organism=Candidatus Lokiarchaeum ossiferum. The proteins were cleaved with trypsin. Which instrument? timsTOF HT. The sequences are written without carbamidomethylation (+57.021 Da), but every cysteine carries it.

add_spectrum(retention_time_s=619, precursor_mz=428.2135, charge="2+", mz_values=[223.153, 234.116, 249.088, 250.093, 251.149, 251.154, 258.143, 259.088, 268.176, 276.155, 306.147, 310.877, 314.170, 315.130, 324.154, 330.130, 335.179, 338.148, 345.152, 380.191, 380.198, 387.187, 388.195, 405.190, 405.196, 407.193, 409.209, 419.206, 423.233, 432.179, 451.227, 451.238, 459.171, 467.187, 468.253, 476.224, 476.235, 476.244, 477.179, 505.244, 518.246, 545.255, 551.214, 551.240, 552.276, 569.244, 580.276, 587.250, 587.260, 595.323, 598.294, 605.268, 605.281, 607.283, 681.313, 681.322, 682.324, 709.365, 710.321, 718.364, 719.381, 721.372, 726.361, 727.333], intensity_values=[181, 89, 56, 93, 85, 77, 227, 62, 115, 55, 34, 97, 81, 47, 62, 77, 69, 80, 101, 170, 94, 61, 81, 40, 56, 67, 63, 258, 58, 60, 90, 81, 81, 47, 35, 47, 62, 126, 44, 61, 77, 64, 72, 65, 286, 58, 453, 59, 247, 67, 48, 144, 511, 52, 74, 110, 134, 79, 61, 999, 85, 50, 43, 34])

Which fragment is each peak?
223.153 → a2
251.149 → b2
258.143 → y2-H2O
276.155 → y2
314.170 → internal-IEA
330.130 → internal-EAE
380.191 → b3
387.187 → y3-H2O
405.196 → y3
419.206 → precursor-H2O 2+
423.233 → a4
451.227 → b4
459.171 → internal-EAEE
476.235 → y4
552.276 → a5
580.276 → b5
587.260 → y5-H2O
605.281 → y5
718.364 → y6

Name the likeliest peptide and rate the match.
#1 HIEAEEK, 99%